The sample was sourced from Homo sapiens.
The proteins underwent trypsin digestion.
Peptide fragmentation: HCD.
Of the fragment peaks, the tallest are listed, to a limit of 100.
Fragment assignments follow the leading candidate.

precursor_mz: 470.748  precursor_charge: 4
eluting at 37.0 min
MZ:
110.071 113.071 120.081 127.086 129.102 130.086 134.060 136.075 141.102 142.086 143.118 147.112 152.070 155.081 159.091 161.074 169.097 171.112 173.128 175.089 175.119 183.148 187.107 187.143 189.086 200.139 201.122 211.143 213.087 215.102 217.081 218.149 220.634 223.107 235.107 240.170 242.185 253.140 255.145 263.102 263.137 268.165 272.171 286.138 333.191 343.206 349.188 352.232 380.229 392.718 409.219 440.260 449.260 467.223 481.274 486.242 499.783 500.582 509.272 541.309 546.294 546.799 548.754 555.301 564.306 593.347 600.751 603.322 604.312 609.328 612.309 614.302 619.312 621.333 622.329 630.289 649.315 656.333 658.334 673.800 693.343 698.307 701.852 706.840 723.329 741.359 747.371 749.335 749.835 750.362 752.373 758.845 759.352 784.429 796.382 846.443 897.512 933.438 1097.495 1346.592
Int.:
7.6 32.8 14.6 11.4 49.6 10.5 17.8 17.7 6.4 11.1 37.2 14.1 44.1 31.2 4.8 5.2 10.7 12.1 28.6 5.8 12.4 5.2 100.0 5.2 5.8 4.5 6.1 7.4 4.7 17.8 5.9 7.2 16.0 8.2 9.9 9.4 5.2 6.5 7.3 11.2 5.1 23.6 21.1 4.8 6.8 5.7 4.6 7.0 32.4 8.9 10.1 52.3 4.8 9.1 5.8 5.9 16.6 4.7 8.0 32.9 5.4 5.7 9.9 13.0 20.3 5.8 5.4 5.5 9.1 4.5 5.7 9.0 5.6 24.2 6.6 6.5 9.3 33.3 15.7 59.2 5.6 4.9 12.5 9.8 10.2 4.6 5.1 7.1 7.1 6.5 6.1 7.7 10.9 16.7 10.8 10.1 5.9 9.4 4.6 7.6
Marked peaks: 175.119 y1 +R; 272.171 y2 +P; 343.206 y3 +A; 440.260 y4 +P; 220.634 y4^2; 541.309 y5 +T; 656.333 y6 +D; 784.429 y7 +K; 392.718 y7^2; 897.512 y8 +L; 449.260 y8^2; 499.783 y9^2 +T; 564.306 y10^2 +E; 658.334 y12^2 +GM; 701.852 y13^2 +S; 500.582 y14^3 +P; 255.145 y2-NH3; 555.301 y10-H2O^2; 693.343 y13-NH3^2; 604.312 b7-H2O; 796.382 b16-NH3^2; 268.165 int. PGI; 509.272 int. PGIPSG
Best hit: (ac)-APGIPSGMETLKDTPAPR
Reliability: highly likely, 90%
PTMs: acetylation on the N-terminus
Intensity explained: 27%
Taxon: Homo sapiens